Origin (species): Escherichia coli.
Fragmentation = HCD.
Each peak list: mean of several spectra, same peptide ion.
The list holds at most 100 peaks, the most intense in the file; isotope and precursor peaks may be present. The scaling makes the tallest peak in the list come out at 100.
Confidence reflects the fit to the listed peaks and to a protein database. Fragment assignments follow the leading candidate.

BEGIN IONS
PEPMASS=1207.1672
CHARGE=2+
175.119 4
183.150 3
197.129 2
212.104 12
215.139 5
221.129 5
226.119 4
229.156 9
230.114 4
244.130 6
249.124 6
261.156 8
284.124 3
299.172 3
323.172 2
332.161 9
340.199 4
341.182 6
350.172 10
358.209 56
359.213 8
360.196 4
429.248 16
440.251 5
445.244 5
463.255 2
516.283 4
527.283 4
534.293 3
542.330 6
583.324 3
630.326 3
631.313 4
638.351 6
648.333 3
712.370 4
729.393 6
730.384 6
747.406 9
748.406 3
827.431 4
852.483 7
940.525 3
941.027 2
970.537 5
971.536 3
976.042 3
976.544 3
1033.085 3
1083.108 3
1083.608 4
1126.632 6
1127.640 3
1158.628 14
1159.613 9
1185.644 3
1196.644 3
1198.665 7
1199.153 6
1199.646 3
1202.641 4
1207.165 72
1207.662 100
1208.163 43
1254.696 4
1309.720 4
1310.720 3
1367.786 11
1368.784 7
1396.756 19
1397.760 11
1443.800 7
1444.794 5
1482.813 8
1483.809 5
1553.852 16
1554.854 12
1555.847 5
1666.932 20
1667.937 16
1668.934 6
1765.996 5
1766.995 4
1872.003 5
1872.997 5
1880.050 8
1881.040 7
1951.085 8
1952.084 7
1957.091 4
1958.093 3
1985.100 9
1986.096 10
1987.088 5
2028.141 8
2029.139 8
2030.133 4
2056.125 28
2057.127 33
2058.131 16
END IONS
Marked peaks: 261.16 = y(2)+ | 358.21 = y(3)+ | 429.25 = y(4)+ | 542.33 = y(5)+ | 970.54 = y(9)+ | 1126.63 = y(10)+ | 1254.70 = y(11)+ | 1367.79 = y(12)+ | 1482.81 = y(13)+ | 1553.85 = y(14)+ | 1666.93 = y(15)+ | 1766.00 = y(16)+ | 1880.05 = y(17)+ | 940.53 = y(17)++ | 1951.09 = y(18)+ | 976.04 = y(18)++ | 1083.11 = y(20)++ | 249.12 = b(2)+ | 350.17 = b(3)+ | 463.26 = b(4)+ | 534.29 = b(5)+ | 648.33 = b(6)+ | 747.41 = b(7)+ | 1443.80 = b(13)+ | 1872.00 = b(17)+ | 1985.10 = b(18)+ | 2056.13 = b(19)+ | 244.13 = y(2)-NH3+ | 340.20 = y(3)-H2O+ | 341.18 = y(3)-NH3+ | 332.16 = b(3)-H2O+ | 445.24 = b(4)-H2O+ | 516.28 = b(5)-H2O+ | 630.33 = b(6)-H2O+ | 631.31 = b(6)-NH3+ | 729.39 = b(7)-H2O+ | 730.38 = b(7)-NH3+ | 221.13 = a(2)+ | 1957.09 = a(18)+ | 2028.14 = a(19)+ | 1198.67 = parent-NH3++ | 1207.17 = parent++ | 197.13 = internal TI-H2O | 212.10 = internal PN | 215.14 = internal TI | 299.17 = internal IAN | 359.21 = y(3)+ M+1 | 748.41 = b(7)+ M+1 | 941.03 = y(17)++ M+1 | 971.54 = y(9)+ M+1 | 976.54 = y(18)++ M+1 | 1083.61 = y(20)++ M+1 | 1127.64 = y(10)+ M+1 | 1199.15 = parent-NH3++ M+1 | 1199.65 = parent-NH3++ M+2 | 1207.66 = parent++ M+1 | 1208.16 = parent++ M+2 | 1368.78 = y(12)+ M+1 | 1444.79 = b(13)+ M+1 | 1483.81 = y(13)+ M+1 | 1554.85 = y(14)+ M+1 | 1555.85 = y(14)+ M+2 | 1667.94 = y(15)+ M+1 | 1668.93 = y(15)+ M+2 | 1767.00 = y(16)+ M+1 | 1873.00 = b(17)+ M+1 | 1881.04 = y(17)+ M+1 | 1952.08 = y(18)+ M+1 | 1958.09 = a(18)+ M+1 | 1986.10 = b(18)+ M+1 | 1987.09 = b(18)+ M+2 | 2029.14 = a(19)+ M+1 | 2030.13 = a(19)+ M+2 | 2057.13 = b(19)+ M+1 | 2058.13 = b(19)+ M+2
Candidate: TFTIANVIADLQRPTMVLAPNK - 0.99
Matched intensity: 85%; Backbone bonds with an ion: 16 of 21; Protein match: UvrABC system protein B (uvrB, P0A8F8); Location: 46-67; Taxon: Escherichia coli